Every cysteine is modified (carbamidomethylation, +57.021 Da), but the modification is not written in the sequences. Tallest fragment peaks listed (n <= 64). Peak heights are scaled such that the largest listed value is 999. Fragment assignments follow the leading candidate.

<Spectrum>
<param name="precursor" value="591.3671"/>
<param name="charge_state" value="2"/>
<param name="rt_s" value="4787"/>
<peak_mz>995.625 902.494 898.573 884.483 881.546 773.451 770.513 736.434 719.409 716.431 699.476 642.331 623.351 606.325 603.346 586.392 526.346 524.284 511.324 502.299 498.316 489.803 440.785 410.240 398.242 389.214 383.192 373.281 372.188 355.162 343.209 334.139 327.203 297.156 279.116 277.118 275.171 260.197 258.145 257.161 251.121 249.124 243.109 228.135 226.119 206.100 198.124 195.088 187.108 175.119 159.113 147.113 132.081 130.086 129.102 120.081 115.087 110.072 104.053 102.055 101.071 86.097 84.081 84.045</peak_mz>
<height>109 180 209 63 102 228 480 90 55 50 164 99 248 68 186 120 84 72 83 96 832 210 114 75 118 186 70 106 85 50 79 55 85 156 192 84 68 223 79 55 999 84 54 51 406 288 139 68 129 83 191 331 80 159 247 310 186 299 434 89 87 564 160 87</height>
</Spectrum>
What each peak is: 498.316 y9^2, 86.097 imm L/I, 770.513 y7, 147.113 y1, 623.351 int. PQALNV, 129.102 y1-H2O, 260.197 y2, 489.803 y9-NH3^2, 898.573 y8, 159.113 a2, 699.476 y6, 84.081 imm K-NH3, 130.086 y1-NH3, 297.156 int. PQA, 187.108 b2, 586.392 y5, 398.242 int. ALNV, 995.625 y9, 373.281 y3, 881.546 y8-NH3, 101.071 imm Q, 84.045 imm Q-NH3, 327.203 int. LNV, 410.240 int. PQAL, 524.284 int. PQALN
Matches:
1. VSPQALNVIIK (0.99)
Modified residues: none
Formula: C54H96N14O15
Error: +1.4 ppm
Source protein: Grancalcin (gca, A0A8P4KTW0)
Taxon: Dicentrarchus labrax
Measured neutral mass: 1180.720 Da
Residues the ladder does not order: V1-S2, N7-V8

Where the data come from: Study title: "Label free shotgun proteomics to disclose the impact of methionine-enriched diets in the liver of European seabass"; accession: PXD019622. Source species: Dicentrarchus labrax. Conditions of this sample: material: liver; time: 85 days of feeding. The sample was digested using trypsin. The instrument was Q Exactive.